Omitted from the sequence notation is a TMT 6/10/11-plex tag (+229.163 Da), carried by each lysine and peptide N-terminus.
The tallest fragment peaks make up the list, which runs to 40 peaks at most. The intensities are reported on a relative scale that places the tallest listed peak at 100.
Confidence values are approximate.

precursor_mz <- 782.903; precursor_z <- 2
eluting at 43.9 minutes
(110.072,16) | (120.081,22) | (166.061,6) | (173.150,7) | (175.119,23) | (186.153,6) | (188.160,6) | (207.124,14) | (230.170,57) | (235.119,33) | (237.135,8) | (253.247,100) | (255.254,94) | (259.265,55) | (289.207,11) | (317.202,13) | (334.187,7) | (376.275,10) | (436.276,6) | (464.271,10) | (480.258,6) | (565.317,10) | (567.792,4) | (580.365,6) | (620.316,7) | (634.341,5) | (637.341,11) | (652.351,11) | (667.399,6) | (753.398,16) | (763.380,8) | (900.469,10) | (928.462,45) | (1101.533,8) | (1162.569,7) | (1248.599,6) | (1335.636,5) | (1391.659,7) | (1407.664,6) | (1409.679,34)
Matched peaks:
- 175.119: y1
- 637.341: y5
- 1101.533: y9
- 1248.599: y10
- 317.202: b1
- 464.271: b2
- 565.317: b3
- 652.351: b4
- 928.462: b6
- 1162.569: b8
- 620.316: y5-NH3
- 634.341: b4-H2O
- 763.380: b5-H2O
- 289.207: a1
- 436.276: a2
- 900.469: a6
- 334.187: internal PHV
- 110.072: imm(H)
- 120.081: imm(F)
- 230.170: cleaved tag
Match: SFTSEFPHVER
Match probability: 0.99
Modifications: only the fixed ones; Calculated monoisotopic mass: 1563.7884 Da; Cleavages seen: 7 of 10; Neutral mass: 1563.791 Da; Order taken from the database: E5-F6, P7-H8, V9-E10

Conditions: The sample is from Lathyrus oleraceus subsp. oleraceus. Sample details: material: seed protein isolate. Cleavage enzyme: trypsin. The data come from Q Exactive.